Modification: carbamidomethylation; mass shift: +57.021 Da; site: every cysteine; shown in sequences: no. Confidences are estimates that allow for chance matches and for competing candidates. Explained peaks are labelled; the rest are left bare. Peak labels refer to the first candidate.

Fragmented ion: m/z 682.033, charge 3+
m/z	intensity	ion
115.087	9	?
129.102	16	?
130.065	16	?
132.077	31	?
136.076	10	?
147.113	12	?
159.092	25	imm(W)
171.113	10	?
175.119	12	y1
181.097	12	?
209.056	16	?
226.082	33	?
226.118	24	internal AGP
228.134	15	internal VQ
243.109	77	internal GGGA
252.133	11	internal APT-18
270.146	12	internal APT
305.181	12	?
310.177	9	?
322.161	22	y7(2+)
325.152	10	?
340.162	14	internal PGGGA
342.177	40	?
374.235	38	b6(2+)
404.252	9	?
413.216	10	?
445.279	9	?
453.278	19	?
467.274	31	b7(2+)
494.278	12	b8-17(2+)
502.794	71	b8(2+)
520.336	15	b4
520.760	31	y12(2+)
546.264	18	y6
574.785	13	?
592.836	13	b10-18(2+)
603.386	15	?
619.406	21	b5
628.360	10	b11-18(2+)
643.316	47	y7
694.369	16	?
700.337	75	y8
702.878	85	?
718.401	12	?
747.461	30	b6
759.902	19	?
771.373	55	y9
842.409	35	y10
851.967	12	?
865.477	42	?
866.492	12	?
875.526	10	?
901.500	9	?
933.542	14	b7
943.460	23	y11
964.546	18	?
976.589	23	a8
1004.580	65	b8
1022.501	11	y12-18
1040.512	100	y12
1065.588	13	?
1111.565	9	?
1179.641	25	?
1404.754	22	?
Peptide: LRLHVQWAPTAAGPGGGAER
Probability: 99%
Other possibilities: none
Elemental formula: C90H142N30O25
Monoisotopic mass: 2043.0762 Da
Explained intensity: 61%
Cleavages seen: 12 of 19
Source protein: Peroxisomal leader peptide-processing protease (TYSND1, Q2T9J0)
Protein positions: 81-100
Organism: Homo sapiens
Order taken from the database: L1-H4, G15-E19

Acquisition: This sample is of Homo sapiens origin. Fragmentation type: HCD.